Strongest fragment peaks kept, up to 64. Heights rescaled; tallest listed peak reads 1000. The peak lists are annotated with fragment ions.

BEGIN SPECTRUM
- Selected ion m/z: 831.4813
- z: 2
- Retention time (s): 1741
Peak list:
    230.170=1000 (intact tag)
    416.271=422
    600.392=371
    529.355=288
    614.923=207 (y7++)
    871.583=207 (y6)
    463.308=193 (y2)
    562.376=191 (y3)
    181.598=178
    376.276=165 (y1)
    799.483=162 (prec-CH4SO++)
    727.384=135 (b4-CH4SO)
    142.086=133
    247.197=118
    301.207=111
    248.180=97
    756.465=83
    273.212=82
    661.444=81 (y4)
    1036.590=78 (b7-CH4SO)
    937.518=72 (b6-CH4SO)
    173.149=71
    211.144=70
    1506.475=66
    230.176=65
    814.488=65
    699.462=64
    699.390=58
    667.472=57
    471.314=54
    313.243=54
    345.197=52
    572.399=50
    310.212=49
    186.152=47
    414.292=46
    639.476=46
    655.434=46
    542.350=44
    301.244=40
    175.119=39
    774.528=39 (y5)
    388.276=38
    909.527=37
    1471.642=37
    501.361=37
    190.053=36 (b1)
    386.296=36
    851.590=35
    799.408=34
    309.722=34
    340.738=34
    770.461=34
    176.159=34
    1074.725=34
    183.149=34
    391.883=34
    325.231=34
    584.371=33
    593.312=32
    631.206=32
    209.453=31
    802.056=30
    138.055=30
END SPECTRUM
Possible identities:
1. (ac)-M(ox)EDK(tmt)PLVVSK(tmt), probability 0.99
Modified residues: acetylation on the N-terminus, oxidation on M1, a TMT 6/10/11-plex tag on K4 and a TMT 6/10/11-plex tag on K10
Elemental formula: C68[13C]8H130N14[15N]2O22S
Calculated monoisotopic mass: 1660.9475 Da
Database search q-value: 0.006
Protein match: RCG42703, isoform CRA_a (Psmg3, A6K1T8)
Order not fixed by the main ion series: E2-D3

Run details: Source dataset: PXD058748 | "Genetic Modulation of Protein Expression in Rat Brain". Organism of origin: Rattus norvegicus. Recorded for this sample: material: whole brain. Cleavage enzyme: trypsin. Spectra were recorded on Orbitrap Fusion using HCD fragmentation.